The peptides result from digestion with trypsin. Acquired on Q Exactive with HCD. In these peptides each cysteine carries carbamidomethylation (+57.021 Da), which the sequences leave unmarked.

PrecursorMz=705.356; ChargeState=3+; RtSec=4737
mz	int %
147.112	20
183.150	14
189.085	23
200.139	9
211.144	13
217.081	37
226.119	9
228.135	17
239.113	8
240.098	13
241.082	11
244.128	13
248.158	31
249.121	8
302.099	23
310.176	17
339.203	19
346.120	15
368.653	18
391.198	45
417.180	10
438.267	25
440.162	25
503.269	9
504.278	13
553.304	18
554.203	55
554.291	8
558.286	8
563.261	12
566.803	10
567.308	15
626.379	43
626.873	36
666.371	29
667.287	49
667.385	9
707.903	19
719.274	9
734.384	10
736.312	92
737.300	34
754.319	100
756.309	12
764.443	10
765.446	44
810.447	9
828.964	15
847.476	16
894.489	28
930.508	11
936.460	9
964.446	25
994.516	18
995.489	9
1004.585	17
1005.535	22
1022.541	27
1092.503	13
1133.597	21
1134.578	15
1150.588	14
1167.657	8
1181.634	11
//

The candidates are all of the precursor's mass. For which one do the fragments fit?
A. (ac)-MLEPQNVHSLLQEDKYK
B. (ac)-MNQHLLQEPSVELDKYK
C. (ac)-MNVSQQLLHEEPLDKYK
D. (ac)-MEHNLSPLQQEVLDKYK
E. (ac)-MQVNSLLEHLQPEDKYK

D, i.e. (ac)-MEHNLSPLQQEVLDKYK.

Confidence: 99%
Ions assigned:
147.112 → y1 +K
310.176 → y2 +Y
438.267 → y3 +K
553.304 → y4 +D
666.371 → y5 +L
765.446 → y6 +V
894.489 → y7 +E
1022.541 → y8 +Q
1150.588 → y9 +Q
440.162 → b3 +(ac)-MEH
554.203 → b4 +N
667.287 → b5 +L
754.319 → b6 +S
964.446 → b8 +PL
1092.503 → b9 +Q
1005.535 → y8-NH3
503.269 → y8-NH3++
1133.597 → y9-NH3
566.803 → y9-H2O++
828.964 → y14-H2O++
736.312 → b6-H2O
737.300 → b6-NH3
368.653 → b6-H2O++
417.180 → b7-H2O++
936.460 → a8
183.150 → int(PL-CO)
200.139 → int(NL-CO)
211.144 → int(PL)
228.135 → int(NL)
244.128 → int(DK)
339.203 → int(PLQ)